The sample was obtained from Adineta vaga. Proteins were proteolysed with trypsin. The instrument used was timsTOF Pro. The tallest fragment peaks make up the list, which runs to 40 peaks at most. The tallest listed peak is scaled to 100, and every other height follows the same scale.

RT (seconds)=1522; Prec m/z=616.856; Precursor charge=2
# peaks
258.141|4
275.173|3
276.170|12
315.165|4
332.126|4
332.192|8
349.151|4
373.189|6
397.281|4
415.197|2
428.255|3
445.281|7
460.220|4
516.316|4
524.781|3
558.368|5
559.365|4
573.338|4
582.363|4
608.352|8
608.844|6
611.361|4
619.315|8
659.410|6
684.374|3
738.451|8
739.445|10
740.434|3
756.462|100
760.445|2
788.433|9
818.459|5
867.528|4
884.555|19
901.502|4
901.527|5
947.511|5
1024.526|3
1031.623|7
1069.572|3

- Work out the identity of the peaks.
  y2 at 275.17; y3 at 332.19; y4 at 445.28; y5 at 558.37; y6 at 659.41; y7 at 756.46; y8 at 884.56; y9 at 1031.62; y9++ at 516.32; y10++ at 573.34; b3 at 349.15; b7 at 788.43; b8 at 901.50; y2-NH3 at 258.14; y3-NH3 at 315.17; y4-NH3 at 428.26; y7-H2O at 738.45; y7-NH3 at 739.45; y8-NH3 at 867.53; b3-NH3 at 332.13; b4-NH3 at 460.22; b10-NH3 at 1069.57; parent-NH3++ at 608.35; int(FK) at 276.17

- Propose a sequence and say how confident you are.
  SNFKPTLIGQK
How sure: near certain, 99%